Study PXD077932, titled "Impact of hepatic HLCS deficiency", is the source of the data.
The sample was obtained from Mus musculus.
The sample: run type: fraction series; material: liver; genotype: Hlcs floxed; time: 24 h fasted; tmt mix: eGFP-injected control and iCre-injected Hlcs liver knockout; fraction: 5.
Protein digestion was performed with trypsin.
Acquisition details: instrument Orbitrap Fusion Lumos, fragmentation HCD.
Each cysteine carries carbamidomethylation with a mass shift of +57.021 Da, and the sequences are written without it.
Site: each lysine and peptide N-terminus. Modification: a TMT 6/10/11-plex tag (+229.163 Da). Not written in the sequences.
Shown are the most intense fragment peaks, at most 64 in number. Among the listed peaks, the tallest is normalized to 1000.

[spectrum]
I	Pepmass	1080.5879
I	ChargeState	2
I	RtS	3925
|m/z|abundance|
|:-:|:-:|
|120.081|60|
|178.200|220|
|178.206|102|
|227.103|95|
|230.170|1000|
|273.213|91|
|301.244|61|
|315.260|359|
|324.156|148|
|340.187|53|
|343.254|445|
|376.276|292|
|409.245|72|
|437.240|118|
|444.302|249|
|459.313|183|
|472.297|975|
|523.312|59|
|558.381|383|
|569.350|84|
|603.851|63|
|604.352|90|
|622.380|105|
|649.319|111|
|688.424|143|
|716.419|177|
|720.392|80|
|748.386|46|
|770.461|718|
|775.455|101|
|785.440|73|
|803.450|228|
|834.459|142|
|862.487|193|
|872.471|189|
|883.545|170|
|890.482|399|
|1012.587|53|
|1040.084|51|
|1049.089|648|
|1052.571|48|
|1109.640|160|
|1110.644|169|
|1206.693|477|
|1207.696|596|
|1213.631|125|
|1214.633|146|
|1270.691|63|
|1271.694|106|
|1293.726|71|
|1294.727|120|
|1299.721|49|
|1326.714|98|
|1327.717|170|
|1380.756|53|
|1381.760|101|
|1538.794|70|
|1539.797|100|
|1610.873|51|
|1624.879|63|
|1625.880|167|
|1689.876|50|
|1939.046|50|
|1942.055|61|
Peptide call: IEPFSSPPELPDVM(+15.99)K
P(correct): 99%
Other candidates: none
Mass error: +1.0 ppm | Backbone bonds with an ion: 11 of 14 | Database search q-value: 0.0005 | Organism: Mus musculus
Peaks accounted for: F immonium = 120.08, intact tag = 230.17, a1 = 315.26, int(PPE) = 324.16, int(PEL) = 340.19, b1 = 343.25, y1 = 376.28, int(PPEL) = 437.24, a2 = 444.30, y2-CH4SO = 459.31, b2 = 472.30, y2 = 523.31, y3-CH4SO = 558.38, b3 = 569.35, y3 = 622.38, int(PPELPD) = 649.32, a4 = 688.42, b4 = 716.42, y5-CH4SO = 770.46, a5 = 775.46, b5-H2O = 785.44, b5 = 803.45, y5 = 834.46, a6 = 862.49, b6-H2O = 872.47, y6-CH4SO = 883.55, b6 = 890.48, y7-CH4SO = 1012.59, y8-CH4SO = 1109.64, y8-CH4SO isotope = 1110.64, y9-CH4SO = 1206.69, y9-CH4SO isotope = 1207.70, b9 = 1213.63, b9 isotope = 1214.63, y9 = 1270.69, y10-CH4SO = 1293.73, b10 = 1326.71, y11-CH4SO = 1380.76, b12 = 1538.79, b12 isotope = 1539.80, y13-CH4SO = 1624.88